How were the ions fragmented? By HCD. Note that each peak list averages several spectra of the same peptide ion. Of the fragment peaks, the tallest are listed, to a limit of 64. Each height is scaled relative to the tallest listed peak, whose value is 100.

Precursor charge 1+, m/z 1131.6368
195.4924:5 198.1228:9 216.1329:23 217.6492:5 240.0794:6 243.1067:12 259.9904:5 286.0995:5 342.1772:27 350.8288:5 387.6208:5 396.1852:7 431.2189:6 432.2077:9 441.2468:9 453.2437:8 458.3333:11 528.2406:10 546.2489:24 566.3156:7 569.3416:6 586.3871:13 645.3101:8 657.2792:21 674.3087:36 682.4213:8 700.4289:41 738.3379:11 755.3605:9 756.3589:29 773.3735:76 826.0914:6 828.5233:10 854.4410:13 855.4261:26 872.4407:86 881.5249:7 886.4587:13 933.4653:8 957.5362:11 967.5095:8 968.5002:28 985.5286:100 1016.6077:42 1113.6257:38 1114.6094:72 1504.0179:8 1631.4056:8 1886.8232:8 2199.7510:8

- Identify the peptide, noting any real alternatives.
  DTSKNQVVLK
Estimated probability: 0.99

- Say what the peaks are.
  985.5286 b9 | 872.4407 b8 | 773.3735 b7 | 1114.6094 precursor-17 | 1016.6077 y9 | 700.4289 y6 | 1113.6257 precursor-18 | 674.3087 b6 | 756.3589 b7-17 | 968.5002 b9-17 | 342.1772 int NQV | 855.4261 b8-17 | 546.2489 b5 | 216.1329 int SK | 657.2792 b6-17 | 586.3871 y5 | 854.4410 b8-18 | 243.1067 int NQ | 458.3333 y4 | 957.5362 a9 | 828.5233 y7 | 528.2406 b5-18 | 441.2468 int NQVV | 432.2077 b4 | 198.1228 int SK-18 | 755.3605 b7-18 | 967.5095 b9-18 | 431.2189 int TSKN

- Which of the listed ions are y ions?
  y4, y5, y6, y7 and y9.

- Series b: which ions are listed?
  b4, b5, b6, b7, b8 and b9.

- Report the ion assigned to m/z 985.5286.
  The m/z 985.5286 peak is b9, meaning the first 9 residues (DTSKNQVVL), charge 1+.